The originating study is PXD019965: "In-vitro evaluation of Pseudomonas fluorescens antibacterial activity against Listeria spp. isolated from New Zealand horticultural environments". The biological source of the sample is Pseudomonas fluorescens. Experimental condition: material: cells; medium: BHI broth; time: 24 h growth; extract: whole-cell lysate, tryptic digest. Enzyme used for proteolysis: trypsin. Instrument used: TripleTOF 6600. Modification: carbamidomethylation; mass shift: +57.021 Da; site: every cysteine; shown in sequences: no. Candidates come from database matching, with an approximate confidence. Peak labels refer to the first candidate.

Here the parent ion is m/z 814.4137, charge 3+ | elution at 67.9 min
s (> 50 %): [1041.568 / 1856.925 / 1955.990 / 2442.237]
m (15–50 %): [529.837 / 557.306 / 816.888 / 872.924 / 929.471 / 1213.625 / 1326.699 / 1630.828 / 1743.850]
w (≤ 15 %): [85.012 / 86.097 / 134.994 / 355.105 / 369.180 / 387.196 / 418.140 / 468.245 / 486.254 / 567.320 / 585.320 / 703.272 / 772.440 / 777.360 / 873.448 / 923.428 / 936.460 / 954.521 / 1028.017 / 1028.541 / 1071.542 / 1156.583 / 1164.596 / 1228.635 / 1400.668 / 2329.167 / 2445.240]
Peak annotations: y5 = 557.31; y7 +SK = 772.44; y10 +PAT = 1041.57; y11 +D = 1156.58; y12 +G = 1213.63; y13 +I = 1326.70; y16 +CEQ = 1743.85; y17 +I = 1856.93; y18 +V = 1955.99; y19++ +V = 1028.02; y20++ +S = 1071.54; y22++ +GE = 1164.60; b5 = 486.25; b6 +V = 585.32; b11 = 1228.64; b13 +GD = 1400.67; b4-H2O = 369.18; b5-H2O = 468.25; b6-H2O = 567.32; internal CEQ = 418.14; Imm-L/I = 86.10
Top candidate: LGESVVICEQIGDPATSKGPVER [0.99]
Modified residues: only the fixed ones; Formula: C103H173N29O37S; Backbone bonds with an ion: 12 of 22; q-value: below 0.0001; Source protein: DNA mismatch repair protein MutS (mutS, C3KCT2); Measured neutral mass: 2440.219 Da; Residues the ladder does not order: G2-E3, C8-Q10, P14-T16, S17-K18, G19-R23